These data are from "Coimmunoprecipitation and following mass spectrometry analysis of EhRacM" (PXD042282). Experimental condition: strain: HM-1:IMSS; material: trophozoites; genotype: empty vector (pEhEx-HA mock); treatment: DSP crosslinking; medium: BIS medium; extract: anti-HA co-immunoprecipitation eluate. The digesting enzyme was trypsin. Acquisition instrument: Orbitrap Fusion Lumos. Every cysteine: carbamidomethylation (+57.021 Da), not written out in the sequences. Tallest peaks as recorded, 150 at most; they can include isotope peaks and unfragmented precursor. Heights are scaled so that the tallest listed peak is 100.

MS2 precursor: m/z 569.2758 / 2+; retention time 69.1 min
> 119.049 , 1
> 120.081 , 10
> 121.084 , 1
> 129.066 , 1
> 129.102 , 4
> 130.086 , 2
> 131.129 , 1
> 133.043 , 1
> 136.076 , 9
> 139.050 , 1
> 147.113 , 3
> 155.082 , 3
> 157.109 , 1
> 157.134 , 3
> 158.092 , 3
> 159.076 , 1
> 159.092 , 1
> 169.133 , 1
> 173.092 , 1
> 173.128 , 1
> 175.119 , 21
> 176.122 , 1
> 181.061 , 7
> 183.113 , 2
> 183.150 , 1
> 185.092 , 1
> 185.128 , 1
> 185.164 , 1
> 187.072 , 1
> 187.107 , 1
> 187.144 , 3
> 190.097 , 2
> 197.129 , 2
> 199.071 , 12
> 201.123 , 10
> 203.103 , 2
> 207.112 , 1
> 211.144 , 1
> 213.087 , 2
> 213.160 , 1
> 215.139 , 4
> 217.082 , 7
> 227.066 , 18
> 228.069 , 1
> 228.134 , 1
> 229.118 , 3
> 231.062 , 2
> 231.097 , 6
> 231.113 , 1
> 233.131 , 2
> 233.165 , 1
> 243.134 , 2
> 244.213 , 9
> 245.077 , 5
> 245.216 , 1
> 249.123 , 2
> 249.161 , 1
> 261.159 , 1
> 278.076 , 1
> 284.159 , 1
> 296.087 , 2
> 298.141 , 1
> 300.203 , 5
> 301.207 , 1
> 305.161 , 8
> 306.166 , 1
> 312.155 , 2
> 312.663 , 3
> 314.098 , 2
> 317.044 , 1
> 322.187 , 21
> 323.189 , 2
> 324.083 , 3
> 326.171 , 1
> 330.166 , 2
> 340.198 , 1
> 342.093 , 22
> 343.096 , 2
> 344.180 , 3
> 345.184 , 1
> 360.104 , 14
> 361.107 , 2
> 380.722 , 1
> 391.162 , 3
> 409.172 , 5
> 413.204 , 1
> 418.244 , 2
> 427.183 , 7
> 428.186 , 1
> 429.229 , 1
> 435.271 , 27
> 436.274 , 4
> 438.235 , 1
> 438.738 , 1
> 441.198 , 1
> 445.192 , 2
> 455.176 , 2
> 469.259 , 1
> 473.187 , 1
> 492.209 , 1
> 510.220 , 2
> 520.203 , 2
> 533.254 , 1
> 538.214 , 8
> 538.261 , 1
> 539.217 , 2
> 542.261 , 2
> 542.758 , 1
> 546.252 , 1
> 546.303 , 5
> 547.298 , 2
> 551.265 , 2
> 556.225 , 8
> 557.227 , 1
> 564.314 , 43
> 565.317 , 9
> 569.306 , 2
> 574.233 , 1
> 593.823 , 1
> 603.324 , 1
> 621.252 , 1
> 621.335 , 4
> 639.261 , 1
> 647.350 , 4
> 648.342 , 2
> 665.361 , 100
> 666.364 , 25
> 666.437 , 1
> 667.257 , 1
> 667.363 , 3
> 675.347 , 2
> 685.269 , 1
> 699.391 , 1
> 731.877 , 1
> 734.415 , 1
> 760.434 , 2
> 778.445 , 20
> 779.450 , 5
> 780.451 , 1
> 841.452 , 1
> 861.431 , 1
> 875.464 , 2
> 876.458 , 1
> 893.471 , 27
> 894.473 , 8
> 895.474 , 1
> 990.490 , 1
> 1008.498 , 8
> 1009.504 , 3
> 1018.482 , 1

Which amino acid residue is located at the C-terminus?
R (arginine).

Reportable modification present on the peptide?
None.

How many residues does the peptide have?
The peptide has 9 residues.

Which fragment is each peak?
175.119 -> y1; 322.187 -> y2; 435.271 -> y3; 564.314 -> y4; 665.361 -> y5; 778.445 -> y6; 893.471 -> y7; 1008.498 -> y8; 245.077 -> b2; 360.104 -> b3; 473.187 -> b4; 574.233 -> b5; 157.109 -> y1-H2O; 158.092 -> y1-NH3; 305.161 -> y2-NH3; 418.244 -> y3-NH3; 546.303 -> y4-H2O; 647.350 -> y5-H2O; 760.434 -> y6-H2O; 380.722 -> y6-H2O 2+; 875.464 -> y7-H2O; 438.235 -> y7-H2O 2+; 990.490 -> y8-H2O; 227.066 -> b2-H2O; 342.093 -> b3-H2O; 455.176 -> b4-H2O; 556.225 -> b5-H2O; 685.269 -> b6-H2O; 217.082 -> a2; 445.192 -> a4; 187.144 -> internal LT-CO; 197.129 -> internal LT-H2O; 201.123 -> internal DL-CO; 203.103 -> internal TE-CO; 213.087 -> internal TE-H2O; 215.139 -> internal LT; 229.118 -> internal DL; 231.062 -> internal DD; 231.097 -> internal TE; 233.165 -> internal IF-CO; 243.134 -> internal EI; 261.159 -> internal IF; 312.155 -> internal DLT-H2O; 326.171 -> internal LTE-H2O; 330.166 -> internal DLT; 344.180 -> internal LTE; 120.081 -> imm(F); 121.084 -> imm(F) 13C; 176.122 -> y1 13C; 228.069 -> b2-H2O 13C; 306.166 -> y2-NH3 13C; 323.189 -> y2 13C; 343.096 -> b3-H2O 13C; 345.184 -> internal LTE 13C; 361.107 -> b3 13C; 436.274 -> y3 13C; 438.738 -> y7-H2O 2+ 13C; 557.227 -> b5-H2O 13C; 565.317 -> y4 13C; 666.364 -> y5 13C; 667.363 -> y5 13C2; 779.450 -> y6 13C; 780.451 -> y6 13C2; 894.473 -> y7 13C; 895.474 -> y7 13C2; 1009.504 -> y8 13C

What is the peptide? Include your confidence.
EDDLTEIFR (prob. 99%)

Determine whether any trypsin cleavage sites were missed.
No site was missed.

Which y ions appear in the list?
y1, y2, y3, y4, y5, y6, y7 and y8.

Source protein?
4-alpha-glucanotransferase (EHI_148560, C4LT26), residues 58 to 66.

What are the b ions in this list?
b2, b3, b4 and b5.